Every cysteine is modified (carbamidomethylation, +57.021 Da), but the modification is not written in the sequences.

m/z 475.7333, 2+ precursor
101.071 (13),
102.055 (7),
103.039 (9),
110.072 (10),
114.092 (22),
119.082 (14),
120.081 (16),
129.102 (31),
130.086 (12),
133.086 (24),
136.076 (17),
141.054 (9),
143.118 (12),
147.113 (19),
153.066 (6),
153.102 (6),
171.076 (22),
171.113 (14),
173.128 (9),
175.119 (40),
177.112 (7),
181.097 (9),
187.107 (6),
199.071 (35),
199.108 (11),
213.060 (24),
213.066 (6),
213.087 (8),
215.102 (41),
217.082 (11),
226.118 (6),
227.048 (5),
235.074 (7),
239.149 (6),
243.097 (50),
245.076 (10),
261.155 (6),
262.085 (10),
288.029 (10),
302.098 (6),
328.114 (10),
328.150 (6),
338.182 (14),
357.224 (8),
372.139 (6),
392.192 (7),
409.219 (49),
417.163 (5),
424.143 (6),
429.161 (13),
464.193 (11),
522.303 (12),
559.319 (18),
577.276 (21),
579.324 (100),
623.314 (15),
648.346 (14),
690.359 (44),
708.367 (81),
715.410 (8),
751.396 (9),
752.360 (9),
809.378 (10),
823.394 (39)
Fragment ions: 102.055 [immonium E], 136.076 [immonium Y], 143.118 [int GI-CO], 171.113 [int GI], 175.119 [y1], 215.102 [a2], 217.082 [int DE-CO], 243.097 [b2], 245.076 [int DE], 302.098 [int DEG], 338.182 [y2], 372.139 [b3], 392.192 [y3-NH3], 409.219 [y3], 429.161 [b4], 522.303 [y4], 579.324 [y5], 690.359 [y6-H2O], 708.367 [y6], 823.394 [y7]
ID: [+26.0157]-TDEGIAYR
Conf.: 85%
Calculated monoisotopic mass: 949.4505 Da
Bonds covered: 7 of 7
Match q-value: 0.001
From protein: Peroxiredoxin-2 (PRDX2, P32119)
Protein's organism: Homo sapiens
Order taken from the database: none

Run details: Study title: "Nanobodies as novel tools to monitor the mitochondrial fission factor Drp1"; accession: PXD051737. The sample derives from Homo sapiens. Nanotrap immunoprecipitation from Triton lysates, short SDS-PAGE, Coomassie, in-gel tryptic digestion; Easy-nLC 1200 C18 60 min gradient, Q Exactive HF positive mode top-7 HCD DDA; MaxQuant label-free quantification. Sample details: strain: U2OS; material: cell lysate pull-down (bound fraction); extract: nanotrap immunoprecipitation. Digestion was done with trypsin. The mass spectrometer was Q Exactive HF. Where isotope peaks gave a fragment's charge, it was converted to its singly charged m/z.